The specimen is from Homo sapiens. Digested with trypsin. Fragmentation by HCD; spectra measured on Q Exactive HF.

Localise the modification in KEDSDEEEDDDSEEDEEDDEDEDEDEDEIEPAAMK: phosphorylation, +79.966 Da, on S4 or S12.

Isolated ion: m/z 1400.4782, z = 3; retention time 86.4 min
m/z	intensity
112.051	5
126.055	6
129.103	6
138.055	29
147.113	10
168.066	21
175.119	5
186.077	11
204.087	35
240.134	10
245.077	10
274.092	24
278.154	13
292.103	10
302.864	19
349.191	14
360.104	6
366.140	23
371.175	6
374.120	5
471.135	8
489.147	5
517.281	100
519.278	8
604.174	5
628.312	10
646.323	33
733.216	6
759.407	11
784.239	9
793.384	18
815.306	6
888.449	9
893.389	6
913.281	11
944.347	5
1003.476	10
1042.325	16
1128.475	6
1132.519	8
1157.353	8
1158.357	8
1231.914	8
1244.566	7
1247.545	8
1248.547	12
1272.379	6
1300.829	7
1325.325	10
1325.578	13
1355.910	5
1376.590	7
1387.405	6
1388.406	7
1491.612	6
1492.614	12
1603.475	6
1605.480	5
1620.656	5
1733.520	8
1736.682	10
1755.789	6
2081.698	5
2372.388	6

The modification resides on S4; written in full, KEDS[Phospho]DEEEDDDSEEDEEDDEDEDEDEDEIEPAAMK. Placement on S4 fits b6 at 784.239, b7 at 913.281 and b8 at 1042.325; placement on S12 does not.

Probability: 99%
Peaks accounted for:
  129.10 y1-H2O
  147.11 y1
  240.13 b2-H2O
  245.08 int. ED
  278.15 y2
  349.19 y3
  360.10 int. EDD
  371.18 int. PAAM
  374.12 int. DEE
  489.15 int. EEDD
  517.28 y5
  628.31 y6-H2O
  646.32 y6
  759.41 y7
  784.24 b6
  815.31 b7-H3PO4
  888.45 y8
  913.28 b7
  944.35 b8-H3PO4
  1003.48 y9
  1042.33 b8
  1132.52 y10
  1157.35 b9
  1158.36 b9 isotope
  1247.55 y11
  1248.55 y11 isotope
  1272.38 b10
  1376.59 y12
  1387.41 b11
  1388.41 b11 isotope
  1491.61 y13
  1603.48 b13
  1620.66 y14